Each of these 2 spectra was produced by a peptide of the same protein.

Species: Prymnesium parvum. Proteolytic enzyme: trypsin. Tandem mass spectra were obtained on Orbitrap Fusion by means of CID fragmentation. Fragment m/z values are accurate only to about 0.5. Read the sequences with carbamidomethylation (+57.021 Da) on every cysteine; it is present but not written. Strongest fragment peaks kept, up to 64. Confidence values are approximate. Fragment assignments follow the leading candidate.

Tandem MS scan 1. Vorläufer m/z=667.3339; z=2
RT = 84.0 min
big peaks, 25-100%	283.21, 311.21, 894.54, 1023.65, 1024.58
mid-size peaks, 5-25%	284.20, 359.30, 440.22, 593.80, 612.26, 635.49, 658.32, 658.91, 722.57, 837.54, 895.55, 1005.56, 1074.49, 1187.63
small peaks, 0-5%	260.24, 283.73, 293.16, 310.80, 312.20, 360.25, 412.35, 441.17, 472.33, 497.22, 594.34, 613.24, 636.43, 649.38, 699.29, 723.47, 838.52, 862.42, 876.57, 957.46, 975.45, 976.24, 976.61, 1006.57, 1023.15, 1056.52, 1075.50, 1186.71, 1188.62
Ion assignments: 260.24 is y2, 359.30 is y3, 472.33 is y4, 635.49 is y5, 722.57 is y6, 837.54 is y7, 894.54 is y8, 1023.65 is y9, 1186.71 is y10, 593.80 is y10^2+, 311.21 is b2, 440.22 is b3, 497.22 is b4, 612.26 is b5, 699.29 is b6, 862.42 is b7, 975.45 is b8, 1074.49 is b9, 1187.63 is b10, 876.57 is y8-H2O, 1005.56 is y9-H2O, 293.16 is b2-H2O, 957.46 is b8-H2O, 1056.52 is b9-H2O, 283.21 is a2, 658.32 is prec-H2O^2+, 360.25 is y3 isotope, 441.17 is b3 isotope, 613.24 is b5 isotope, 636.43 is y5 isotope, 723.47 is y6 isotope, 838.52 is y7 isotope, 895.55 is y8 isotope, 1024.58 is y9 isotope, 1075.50 is b9 isotope, 1188.62 is b10 isotope
Matches:
  FYEGDSYIVLK, firm

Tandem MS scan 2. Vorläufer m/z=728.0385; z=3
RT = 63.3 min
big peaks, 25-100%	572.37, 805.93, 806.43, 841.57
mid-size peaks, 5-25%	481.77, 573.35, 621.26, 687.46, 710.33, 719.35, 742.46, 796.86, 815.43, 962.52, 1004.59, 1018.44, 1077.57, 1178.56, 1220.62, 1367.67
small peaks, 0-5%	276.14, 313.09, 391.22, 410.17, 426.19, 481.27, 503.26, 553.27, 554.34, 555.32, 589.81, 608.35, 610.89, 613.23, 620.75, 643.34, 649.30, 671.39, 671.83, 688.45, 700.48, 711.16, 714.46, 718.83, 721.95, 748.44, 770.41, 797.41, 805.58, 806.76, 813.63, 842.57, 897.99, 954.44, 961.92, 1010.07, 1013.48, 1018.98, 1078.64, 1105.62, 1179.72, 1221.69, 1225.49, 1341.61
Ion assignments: 572.37 is y5, 687.46 is y6, 815.43 is y7, 962.52 is y8, 481.77 is y8^2+, 1077.57 is y9, 1178.56 is y10, 589.81 is y10^2+, 1341.61 is y11, 671.39 is y11^2+, 1013.48 is y19^2+, 643.34 is b7, 742.46 is b8, 841.57 is b9, 1004.59 is b10, 1105.62 is b11, 1220.62 is b12, 1367.67 is b13, 748.44 is b14^2+, 805.93 is b15^2+, 897.99 is b17^2+, 961.92 is b18^2+, 1018.44 is b19^2+, 554.34 is y5-H2O, 714.46 is a8, 573.35 is y5 isotope, 688.45 is y6 isotope, 1078.64 is y9 isotope, 1179.72 is y10 isotope, 1221.69 is b12 isotope
Matches:
  RPSASSGVVYTDFKDPSQLK, firm

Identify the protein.
HP domain-containing protein (AB1Y20_017897, A0AB34JQ23).

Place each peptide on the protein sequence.
FYEGDSYIVLK (52-62), RPSASSGVVYTDFKDPSQLK (761-780).

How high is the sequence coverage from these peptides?
Residues covered: 31; residues in the protein: 837; coverage: 4%.